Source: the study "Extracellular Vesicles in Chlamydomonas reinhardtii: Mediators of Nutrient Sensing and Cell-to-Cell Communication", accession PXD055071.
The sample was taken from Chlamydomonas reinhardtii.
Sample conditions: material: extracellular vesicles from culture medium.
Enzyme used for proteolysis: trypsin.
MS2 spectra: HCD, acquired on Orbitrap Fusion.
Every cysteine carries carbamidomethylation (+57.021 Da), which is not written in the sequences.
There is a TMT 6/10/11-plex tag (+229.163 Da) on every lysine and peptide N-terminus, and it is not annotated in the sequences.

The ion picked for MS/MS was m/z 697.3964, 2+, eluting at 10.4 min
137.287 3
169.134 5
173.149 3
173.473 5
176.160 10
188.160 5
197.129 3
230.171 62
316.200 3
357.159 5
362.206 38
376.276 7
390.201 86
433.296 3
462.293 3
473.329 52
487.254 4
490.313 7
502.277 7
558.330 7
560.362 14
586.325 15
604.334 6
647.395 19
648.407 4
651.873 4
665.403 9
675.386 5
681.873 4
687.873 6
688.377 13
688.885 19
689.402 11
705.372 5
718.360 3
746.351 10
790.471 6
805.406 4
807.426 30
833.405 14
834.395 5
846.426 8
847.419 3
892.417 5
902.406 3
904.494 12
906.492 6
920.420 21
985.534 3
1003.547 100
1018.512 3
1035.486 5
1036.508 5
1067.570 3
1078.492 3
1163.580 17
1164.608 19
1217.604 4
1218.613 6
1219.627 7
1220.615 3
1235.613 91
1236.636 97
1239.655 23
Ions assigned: y1 +K (376.276) | y2 +G (433.296) | y3 +G (490.313) | y5 +QA (689.402) | y6 +T (790.471) | y7 +N (904.494) | y8 +Y (1067.570) | b3 +PYN (604.334) | b4 +T (705.372) | b8 (1018.512) | b3-H2O (586.325) | a2 (462.293) | parent-H2O²⁺ (688.377) | parent-NH3²⁺ (688.885) | cleaved tag (230.171)
Ranking:
1. PYNTQAGGK - 85%
2. none of these - 15%
Modified residues: only the fixed ones | Molecular formula: C56[13C]8H102N14[15N]2O18 | Explained intensity: 18% | Bond coverage: 7 of 8 | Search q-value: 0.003 | Neutral mass: 1392.778 Da | Cleavage: one end was not made by the enzyme | Order not fixed by the main ion series: Q5-A6